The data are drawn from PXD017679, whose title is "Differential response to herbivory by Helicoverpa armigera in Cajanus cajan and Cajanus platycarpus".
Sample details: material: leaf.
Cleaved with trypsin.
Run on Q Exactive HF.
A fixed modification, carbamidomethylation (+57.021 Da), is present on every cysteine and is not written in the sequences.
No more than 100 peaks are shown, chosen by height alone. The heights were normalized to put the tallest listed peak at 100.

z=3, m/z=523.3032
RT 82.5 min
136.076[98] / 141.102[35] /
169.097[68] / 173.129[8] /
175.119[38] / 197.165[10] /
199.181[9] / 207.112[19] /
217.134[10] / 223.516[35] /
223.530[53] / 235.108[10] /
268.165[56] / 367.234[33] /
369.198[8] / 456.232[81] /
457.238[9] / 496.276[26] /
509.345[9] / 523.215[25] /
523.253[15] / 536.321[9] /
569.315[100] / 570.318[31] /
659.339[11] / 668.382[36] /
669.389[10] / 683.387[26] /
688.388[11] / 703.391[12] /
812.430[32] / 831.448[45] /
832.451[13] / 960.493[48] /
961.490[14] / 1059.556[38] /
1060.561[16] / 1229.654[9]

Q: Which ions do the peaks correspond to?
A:
136.076 → imm(Y)
141.102 → PA-CO internal
169.097 → PA internal
175.119 → y1
268.165 → PAV internal
367.234 → PAVV internal
369.198 → y3
456.232 → y4
457.238 → y4 M+1
496.276 → PAVVE internal
509.345 → b5
569.315 → y5
570.318 → y5 M+1
659.339 → PAVVEY internal
668.382 → y6
669.389 → y6 M+1
688.388 → b13-H2O^2
831.448 → y7
832.451 → y7 M+1
960.493 → y8
961.490 → y8 M+1
1059.556 → y9
1060.561 → y9 M+1
1229.654 → y11

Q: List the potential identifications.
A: KIPAVVEYVLSGHR (prob. 0.99)

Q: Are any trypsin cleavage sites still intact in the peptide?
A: 1, C-terminal to K1.

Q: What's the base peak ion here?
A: m/z 569.315 is y5: the last 5 residues (LSGHR), charge 1+.